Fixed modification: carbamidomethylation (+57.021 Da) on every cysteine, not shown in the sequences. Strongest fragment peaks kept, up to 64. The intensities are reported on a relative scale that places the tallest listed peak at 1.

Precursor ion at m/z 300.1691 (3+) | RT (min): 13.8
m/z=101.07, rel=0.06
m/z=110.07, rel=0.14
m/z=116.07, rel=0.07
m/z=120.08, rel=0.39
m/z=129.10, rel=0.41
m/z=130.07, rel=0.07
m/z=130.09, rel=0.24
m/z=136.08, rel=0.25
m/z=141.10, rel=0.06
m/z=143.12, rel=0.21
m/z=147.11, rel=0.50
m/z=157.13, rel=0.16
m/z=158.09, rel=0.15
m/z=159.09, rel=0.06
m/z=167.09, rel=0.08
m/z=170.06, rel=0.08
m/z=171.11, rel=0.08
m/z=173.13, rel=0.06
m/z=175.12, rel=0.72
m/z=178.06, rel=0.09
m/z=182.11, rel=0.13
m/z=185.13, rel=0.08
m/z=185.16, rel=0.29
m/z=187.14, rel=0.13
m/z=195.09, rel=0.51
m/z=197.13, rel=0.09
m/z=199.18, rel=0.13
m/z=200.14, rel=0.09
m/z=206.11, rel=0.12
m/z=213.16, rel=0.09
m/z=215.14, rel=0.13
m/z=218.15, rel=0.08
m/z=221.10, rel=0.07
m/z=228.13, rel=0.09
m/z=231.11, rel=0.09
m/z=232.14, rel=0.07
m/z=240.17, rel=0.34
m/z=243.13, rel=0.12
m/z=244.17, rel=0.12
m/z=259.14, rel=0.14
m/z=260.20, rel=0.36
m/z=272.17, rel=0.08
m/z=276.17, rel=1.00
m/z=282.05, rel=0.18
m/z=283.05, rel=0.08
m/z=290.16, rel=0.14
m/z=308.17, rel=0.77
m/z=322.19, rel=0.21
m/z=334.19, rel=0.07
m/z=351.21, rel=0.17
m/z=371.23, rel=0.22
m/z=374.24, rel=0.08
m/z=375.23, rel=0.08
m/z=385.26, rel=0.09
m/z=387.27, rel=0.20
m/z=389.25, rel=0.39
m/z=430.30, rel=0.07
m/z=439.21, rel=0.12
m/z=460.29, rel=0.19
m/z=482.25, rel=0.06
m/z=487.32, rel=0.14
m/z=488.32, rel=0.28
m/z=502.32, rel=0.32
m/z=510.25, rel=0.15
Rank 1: GHLMAITR
Confidence: near certain
Also possible: n/a
PTMs: none
Monoisotopic mass: 897.4855 Da
Bonds covered: 6 of 7
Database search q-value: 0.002
Precursor neutral mass: 897.485 Da
Interpreted peaks: 110.07: immonium H, 158.09: y1-NH3, 167.09: a2, 175.12: y1, 195.09: b2, 259.14: y2-NH3, 276.17: y2, 290.16: b3-H2O, 308.17: b3, 389.25: y3, 439.21: b4, 460.29: y4, 482.25: a5, 510.25: b5

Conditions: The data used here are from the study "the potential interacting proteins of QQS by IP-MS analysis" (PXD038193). This sample is of Arabidopsis thaliana origin. The sample was digested using trypsin. Setup: LTQ, HCD.